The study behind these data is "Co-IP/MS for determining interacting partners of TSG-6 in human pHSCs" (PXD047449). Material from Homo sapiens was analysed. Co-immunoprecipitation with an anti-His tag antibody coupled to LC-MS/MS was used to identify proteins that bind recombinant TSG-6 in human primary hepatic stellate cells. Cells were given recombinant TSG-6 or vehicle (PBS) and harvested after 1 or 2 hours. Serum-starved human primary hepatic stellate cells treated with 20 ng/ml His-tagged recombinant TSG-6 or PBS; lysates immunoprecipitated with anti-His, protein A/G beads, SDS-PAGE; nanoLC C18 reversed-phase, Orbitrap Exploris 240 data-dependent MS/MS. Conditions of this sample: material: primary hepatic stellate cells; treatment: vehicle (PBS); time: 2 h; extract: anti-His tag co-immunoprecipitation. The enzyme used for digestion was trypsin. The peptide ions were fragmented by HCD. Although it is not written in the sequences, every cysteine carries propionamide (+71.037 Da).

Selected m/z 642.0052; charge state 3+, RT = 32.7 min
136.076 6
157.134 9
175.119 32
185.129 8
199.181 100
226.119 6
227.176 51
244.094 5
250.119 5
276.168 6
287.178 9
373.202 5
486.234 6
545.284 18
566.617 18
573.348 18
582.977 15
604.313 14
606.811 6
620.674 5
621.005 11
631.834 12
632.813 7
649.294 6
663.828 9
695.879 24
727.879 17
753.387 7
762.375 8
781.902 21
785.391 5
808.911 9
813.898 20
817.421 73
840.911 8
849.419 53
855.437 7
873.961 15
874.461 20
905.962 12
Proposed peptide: ILAGDKNYITM[Oxidation]DELRR [99%]
Modified residues: oxidation on M11
Formula: C82H138N24O27S
Monoisotopic mass: 1922.9884 Da
Precursor error: +2.8 ppm
Explained intensity: 84%
Bonds covered: 9 of 15
From protein: Alpha-actinin-1 (ACTN1, P12814)
Taxon: Homo sapiens
Precursor neutral mass: 1922.994 Da
Order not fixed by the main ion series: Y8-D12, E13-R15
Peak identities: 136.076 imm. Y | 157.134 internal-LA-28 | 175.119 y(1) | 185.129 internal-LA | 199.181 a(2) | 227.176 b(2) | 244.094 internal-AGD | 287.178 y(4)^2+ | 566.617 y(14)^3+ | 573.348 y(4) | 604.313 y(15)^3+ | 606.811 y(9)^2+ | 620.674 p-64^3+ | 621.005 p-64^3+ isotope | 663.828 y(10)^2+ | 695.879 y(11)-64^2+ | 727.879 y(11)^2+ | 753.387 y(12)-64^2+ | 781.902 y(13)-64^2+ | 785.391 y(12)^2+ | 813.898 y(13)^2+ | 817.421 y(14)-64^2+ | 840.911 y(14)-17^2+ | 849.419 y(14)^2+ | 873.961 y(15)-64^2+ | 874.461 y(15)-64^2+ isotope | 905.962 y(15)^2+